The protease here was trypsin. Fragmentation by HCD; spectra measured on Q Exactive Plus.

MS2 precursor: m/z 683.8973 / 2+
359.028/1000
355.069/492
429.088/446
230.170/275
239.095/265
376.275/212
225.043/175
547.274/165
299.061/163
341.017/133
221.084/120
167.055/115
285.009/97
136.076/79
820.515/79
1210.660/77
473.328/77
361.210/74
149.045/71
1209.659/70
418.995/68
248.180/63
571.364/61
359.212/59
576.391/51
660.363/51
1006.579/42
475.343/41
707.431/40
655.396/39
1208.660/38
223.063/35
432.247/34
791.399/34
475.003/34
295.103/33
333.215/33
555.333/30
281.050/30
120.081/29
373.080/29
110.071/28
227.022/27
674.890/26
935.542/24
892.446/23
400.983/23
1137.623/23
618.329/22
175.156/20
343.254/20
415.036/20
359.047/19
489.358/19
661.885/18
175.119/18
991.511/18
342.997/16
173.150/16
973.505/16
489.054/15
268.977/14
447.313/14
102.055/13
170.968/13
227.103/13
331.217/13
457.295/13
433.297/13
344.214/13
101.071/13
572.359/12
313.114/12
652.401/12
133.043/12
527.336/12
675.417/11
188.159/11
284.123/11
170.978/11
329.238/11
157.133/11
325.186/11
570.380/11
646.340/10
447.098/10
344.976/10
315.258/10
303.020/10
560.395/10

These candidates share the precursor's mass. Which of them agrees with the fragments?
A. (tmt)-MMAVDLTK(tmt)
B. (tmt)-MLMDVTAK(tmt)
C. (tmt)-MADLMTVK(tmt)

C - (tmt)-MADLMTVK(tmt).

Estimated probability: 99%
Peak assignments: 230.17 intact tag; 376.28 y_1+; 547.27 b_3+; 820.52 y_5+; 361.21 b_1+; 576.39 y_3+; 660.36 b_4+; 1006.58 y_7+; 475.34 y_2+; 707.43 y_4+; 432.25 b_2+; 791.40 b_5+; 333.22 a_1+; 674.89 prec-H2O++; 935.54 y_6+; 892.45 b_6+; 991.51 b_7+; 973.51 b_7-H2O+